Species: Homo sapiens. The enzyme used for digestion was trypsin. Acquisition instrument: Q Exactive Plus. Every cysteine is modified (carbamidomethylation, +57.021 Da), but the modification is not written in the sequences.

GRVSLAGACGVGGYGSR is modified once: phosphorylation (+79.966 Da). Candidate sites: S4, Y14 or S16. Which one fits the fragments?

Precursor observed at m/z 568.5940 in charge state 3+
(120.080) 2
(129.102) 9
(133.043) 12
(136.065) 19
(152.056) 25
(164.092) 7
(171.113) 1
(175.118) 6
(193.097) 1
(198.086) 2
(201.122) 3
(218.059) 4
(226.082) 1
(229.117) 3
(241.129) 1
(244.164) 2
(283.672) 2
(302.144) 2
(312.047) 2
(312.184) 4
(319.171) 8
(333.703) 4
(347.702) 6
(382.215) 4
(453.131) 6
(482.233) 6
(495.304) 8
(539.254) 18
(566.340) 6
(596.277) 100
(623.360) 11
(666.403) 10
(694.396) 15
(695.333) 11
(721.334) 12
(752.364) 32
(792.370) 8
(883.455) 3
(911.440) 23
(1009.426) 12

The fragment evidence, y5 at 539.254, y6 at 596.277 and y8 at 752.364, agrees with S4 but not with Y14. S4 accounts for y5 at 539.254, y6 at 596.277 and y8 at 752.364, which S16 cannot do. The modified residue is S4: GRVS(ph)LAGACGVGGYGSR.

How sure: very high
Fragment annotation:
596.277 → y6
752.364 → y8
911.440 → b10-H3PO4
539.254 → y5
694.396 → b8-H3PO4
721.334 → b7
1009.426 → b10
133.043 → immonium C(cam)
623.360 → b7-H3PO4
792.370 → b8
495.304 → b5-H3PO4
319.171 → y3
482.233 → y4
347.702 → b8-H3PO4²⁺
566.340 → b6-H3PO4
175.118 → y1
312.184 → b7-H3PO4²⁺
218.059 → internal-CG
382.215 → b4-H3PO4
283.672 → b6-H3PO4²⁺
302.144 → y3-NH3